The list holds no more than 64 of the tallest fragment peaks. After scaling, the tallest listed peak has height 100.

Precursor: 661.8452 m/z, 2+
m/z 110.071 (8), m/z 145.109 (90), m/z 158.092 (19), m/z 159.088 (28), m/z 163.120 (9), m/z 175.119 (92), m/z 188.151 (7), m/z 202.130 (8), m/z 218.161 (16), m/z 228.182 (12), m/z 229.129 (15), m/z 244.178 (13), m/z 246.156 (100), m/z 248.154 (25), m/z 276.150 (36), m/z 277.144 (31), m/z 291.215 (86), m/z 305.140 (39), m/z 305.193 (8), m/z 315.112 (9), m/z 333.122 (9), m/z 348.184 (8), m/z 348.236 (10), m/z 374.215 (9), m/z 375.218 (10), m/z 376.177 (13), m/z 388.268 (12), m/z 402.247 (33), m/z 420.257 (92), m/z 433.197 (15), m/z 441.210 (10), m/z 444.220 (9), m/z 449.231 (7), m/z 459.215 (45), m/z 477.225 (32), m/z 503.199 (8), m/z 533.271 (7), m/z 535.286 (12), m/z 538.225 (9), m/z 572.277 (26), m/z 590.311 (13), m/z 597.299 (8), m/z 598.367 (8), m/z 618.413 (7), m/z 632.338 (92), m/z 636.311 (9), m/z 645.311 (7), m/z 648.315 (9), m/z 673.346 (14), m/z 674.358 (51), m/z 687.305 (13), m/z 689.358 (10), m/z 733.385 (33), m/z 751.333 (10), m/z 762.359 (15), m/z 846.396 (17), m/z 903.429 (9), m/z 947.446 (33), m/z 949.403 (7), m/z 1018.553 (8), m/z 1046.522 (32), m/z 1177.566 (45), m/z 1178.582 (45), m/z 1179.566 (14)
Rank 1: [iTRAQ4plex]-C[Carbamidomethyl]ATITPDEK[iTRAQ4plex] (99%)
Calculated monoisotopic mass: 1321.6791 Da
Explained intensity: 43%
Bonds covered: 8 of 8
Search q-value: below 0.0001
Source protein: Isocitrate dehydrogenase [NADP] cytoplasmic (Idh1, O88844)
Residues: 73-81
Residues whose order the peaks leave open: none
Ions assigned: 145.109 [tag ion]; 277.144 [a1]; 291.215 [y1]; 305.140 [b1]; 348.184 [a2]; 376.177 [b2]; 402.247 [y2-H2O]; 420.257 [y2]; 449.231 [a3]; 459.215 [b3-H2O]; 477.225 [b3]; 535.286 [y3]; 590.311 [b4]; 632.338 [y4]; 673.346 [b5-H2O]; 733.385 [y5]; 903.429 [b7]; 1018.553 [y8]

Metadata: Species: Mus musculus. Cmtm4 knockout mice made by CRISPR-Cas9 show male infertility. Sperm proteins from pooled knockout and wild-type mice were compared by iTRAQ-labelled quantitative proteomics. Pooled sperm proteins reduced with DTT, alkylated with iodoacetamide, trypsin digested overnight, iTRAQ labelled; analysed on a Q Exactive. Conditions of this sample: material: sperm; itraq mix: Cmtm4 knockout and wild type. The peptides result from digestion with trypsin. The mass spectrometer was Q Exactive.